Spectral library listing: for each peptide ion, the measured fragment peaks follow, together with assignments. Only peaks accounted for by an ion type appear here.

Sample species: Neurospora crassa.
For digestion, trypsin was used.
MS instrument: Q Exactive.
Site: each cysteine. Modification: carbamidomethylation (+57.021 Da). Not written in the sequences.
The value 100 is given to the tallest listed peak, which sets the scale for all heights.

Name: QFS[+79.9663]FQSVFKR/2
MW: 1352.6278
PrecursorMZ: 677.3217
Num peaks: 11
101.072 17 a1
112.087 11 R-NH3 immonium
120.081 100 F immonium
158.093 11 y1-NH3
175.119 88 y1
303.215 8 y2
450.285 15 y3
636.388 22 y5
747.413 7 y6-NH3
764.445 16 y6
980.534 11 y8-H3PO4
Reliability: 99%

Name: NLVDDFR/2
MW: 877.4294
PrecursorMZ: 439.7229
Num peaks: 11
112.087 5 R-NH3 immonium
120.081 96 F immonium
158.093 13 y1-NH3
175.120 43 y1
200.140 60 a2
228.135 10 b2
305.161 9 y2-NH3
322.188 100 y2
437.216 14 y3
552.242 15 y4
651.311 23 y5
Reliability: 99%

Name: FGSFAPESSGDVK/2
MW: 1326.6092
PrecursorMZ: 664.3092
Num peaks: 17
120.081 100 F immonium
129.103 47 y1-H2O
130.087 22 y1-NH3
147.113 45 y1
177.103 9 a2
205.097 31 b2
246.182 22 y2
264.135 5 a3
274.119 33 b3-H2O
292.130 34 b3
363.167 10 int. GSFA
505.262 11 y5
573.216 39 int. PESSGD
592.296 21 y6
721.328 8 y7
818.390 64 y8
889.436 16 y9
Reliability: 99%